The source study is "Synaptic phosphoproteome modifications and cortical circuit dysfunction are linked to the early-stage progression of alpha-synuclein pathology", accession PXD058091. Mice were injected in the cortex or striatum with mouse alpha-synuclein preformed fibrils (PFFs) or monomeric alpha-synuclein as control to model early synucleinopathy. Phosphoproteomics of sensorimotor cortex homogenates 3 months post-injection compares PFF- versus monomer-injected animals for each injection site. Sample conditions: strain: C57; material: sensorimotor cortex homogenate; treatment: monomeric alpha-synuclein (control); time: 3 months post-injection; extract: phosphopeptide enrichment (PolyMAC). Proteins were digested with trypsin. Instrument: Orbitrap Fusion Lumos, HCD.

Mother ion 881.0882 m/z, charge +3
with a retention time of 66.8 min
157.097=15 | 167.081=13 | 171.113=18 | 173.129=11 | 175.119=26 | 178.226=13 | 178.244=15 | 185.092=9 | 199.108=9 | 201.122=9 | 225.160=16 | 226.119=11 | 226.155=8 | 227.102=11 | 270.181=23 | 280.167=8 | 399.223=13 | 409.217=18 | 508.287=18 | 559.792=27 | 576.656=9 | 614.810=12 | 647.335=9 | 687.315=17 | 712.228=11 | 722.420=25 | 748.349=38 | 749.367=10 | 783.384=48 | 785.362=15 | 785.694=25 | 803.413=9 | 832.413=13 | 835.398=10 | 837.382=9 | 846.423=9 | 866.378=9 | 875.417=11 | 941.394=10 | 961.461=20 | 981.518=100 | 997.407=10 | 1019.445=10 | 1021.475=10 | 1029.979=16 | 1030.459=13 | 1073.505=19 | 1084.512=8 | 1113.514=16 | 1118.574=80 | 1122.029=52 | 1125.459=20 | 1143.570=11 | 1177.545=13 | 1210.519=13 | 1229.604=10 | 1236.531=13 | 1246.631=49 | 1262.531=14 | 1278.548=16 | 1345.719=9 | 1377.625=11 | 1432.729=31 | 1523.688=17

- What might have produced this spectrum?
  LGVEPSHDDC(+57.02)VSVQHVC(+57.02)TIVSFR, probability 99%

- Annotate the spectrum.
  175.119 is y1; 409.217 is y3; 508.287 is y4; 722.420 is y6; 981.518 is y8; 1118.574 is y9; 559.792 is y9 2+; 1246.631 is y10; 1345.719 is y11; 1432.729 is y12; 846.423 is y14 2+; 961.461 is y16 2+; 1029.979 is y17 2+; 1073.505 is y18 2+; 1122.029 is y19 2+; 171.113 is b2; 270.181 is b3; 399.223 is b4; 835.398 is b8; 1523.688 is b14; 1229.604 is y10-NH3; 614.810 is y10-H2O 2+; 1021.475 is y17-NH3 2+; 1113.514 is y19-NH3 2+; 1177.545 is y20-H2O 2+; 1278.548 is b12-H2O; 1377.625 is b13-H2O; 875.417 is precursor-NH3 3+; 157.097 is int(GV); 167.081 is int(PS-H2O); 185.092 is int(PS); 199.108 is int(EP-CO); 227.102 is int(EP)

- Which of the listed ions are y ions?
  y1, y3, y4, y6, y8, y9, y10, y11, y12, y14, y16, y17, y18 and y19.

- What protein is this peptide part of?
  Hexokinase-1 (Hk1, P17710), residues 415 to 437.

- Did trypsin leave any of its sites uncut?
  There are none.

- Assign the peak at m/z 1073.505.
  m/z 1073.505 corresponds to y18 2+, i.e. the last 18 residues (SHDDCVSVQHVCTIVSFR), charge 2+.